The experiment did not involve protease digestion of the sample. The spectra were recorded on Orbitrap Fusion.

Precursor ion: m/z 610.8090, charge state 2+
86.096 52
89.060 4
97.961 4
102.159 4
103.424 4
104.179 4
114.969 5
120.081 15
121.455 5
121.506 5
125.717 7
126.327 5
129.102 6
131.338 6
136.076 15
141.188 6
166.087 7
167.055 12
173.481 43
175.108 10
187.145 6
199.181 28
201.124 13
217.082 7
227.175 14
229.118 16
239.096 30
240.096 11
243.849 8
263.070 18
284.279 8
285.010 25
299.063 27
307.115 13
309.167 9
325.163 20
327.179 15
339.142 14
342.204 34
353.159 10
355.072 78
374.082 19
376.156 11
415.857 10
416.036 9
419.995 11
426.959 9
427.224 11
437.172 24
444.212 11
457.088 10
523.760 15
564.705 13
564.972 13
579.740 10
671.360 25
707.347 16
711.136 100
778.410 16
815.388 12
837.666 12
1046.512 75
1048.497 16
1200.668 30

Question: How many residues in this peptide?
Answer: Peptide length = 11 residues.

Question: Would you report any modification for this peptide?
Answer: Yes, the peptide has oxidation on M9.

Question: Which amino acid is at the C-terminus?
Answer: G, that is, glycine.

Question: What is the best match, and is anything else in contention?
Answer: LLDISELDM[Oxidation]VG (confident)

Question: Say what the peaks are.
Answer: 86.096 [imm(L/I)], 175.108 [y2], 199.181 [a2], 227.175 [b2], 342.204 [b3], 376.156 [int. LDM[Oxidation]], 437.172 [y4], 671.360 [b6], 1046.512 [b9]